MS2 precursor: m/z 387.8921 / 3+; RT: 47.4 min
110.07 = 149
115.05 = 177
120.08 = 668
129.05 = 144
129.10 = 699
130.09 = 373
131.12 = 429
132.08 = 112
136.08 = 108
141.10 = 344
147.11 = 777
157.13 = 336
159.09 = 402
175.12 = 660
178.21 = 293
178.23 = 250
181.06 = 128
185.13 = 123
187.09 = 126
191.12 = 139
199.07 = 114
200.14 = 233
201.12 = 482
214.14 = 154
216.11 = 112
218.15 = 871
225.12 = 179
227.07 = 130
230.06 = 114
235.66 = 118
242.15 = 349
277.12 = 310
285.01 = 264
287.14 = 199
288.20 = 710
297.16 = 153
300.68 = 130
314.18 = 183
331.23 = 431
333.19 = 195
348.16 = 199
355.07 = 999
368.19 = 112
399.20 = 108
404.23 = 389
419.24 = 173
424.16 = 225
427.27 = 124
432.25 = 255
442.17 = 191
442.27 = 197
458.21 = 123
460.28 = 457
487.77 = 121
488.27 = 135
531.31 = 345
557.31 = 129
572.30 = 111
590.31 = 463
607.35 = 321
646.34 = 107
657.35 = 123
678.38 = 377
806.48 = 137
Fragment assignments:
m/z 147.11: y1+
m/z 218.15: y2+
m/z 331.23: y3+
m/z 460.28: y4+
m/z 607.35: y5+
m/z 678.38: y6+
m/z 242.15: b2+
m/z 129.10: y1-H2O+
m/z 130.09: y1-NH3+
m/z 200.14: y2-H2O+
m/z 201.12: y2-NH3+
m/z 442.27: y4-H2O+
m/z 225.12: b2-NH3+
m/z 348.16: int(AFE)
m/z 120.08: Imm-F
Proposed peptide: LQK(gg)AFEIAK
Confidence in the match: 99%
Mods: a diglycine remnant of ubiquitin on K3
Elemental formula: C53H88N14O15
Explained intensity: 37%
Backbone bonds with an ion: 7 of 8
Neutral mass: 1160.654 Da
Stretches of unproven order: L1-Q2

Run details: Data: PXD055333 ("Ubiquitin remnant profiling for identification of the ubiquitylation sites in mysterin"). Sample origin: Homo sapiens. Conditions of this sample: strain: HEK293T; material: cells; genotype: mysterin RZ finger mutant (H4509A) overexpression; extract: K-ε-GG ubiquitin remnant peptide enrichment. The protease here was trypsin. Note that the data were acquired on Orbitrap Fusion Lumos with HCD fragmentation.